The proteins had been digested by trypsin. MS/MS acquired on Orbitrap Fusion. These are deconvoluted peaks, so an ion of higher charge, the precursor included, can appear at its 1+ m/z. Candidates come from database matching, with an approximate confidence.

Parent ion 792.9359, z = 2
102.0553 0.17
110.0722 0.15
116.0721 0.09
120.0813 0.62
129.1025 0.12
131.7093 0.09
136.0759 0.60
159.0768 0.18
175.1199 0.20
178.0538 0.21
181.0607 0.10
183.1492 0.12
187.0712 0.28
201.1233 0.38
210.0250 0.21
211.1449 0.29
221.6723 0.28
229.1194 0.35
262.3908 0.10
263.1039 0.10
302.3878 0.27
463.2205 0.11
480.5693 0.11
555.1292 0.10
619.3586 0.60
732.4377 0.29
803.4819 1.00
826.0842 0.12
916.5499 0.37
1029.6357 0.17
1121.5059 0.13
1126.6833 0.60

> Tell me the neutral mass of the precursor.
1583.857 Da, obtained as 2 × (m/z − 1.00728).

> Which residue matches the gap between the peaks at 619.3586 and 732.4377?
Gap 113.0791: leucine or isoleucine (L/I), residue mass 113.0841.

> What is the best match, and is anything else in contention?
VEDDPLLALPAYIR (prob. 99%)

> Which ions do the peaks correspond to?
175.1199: y1
619.3586: y5
732.4377: y6
803.4819: y7
916.5499: y8
1029.6357: y9
1126.6833: y10
229.1194: b2
201.1233: a2
183.1492: internal PL-CO
211.1449: internal PL
102.0553: immonium E
136.0759: immonium Y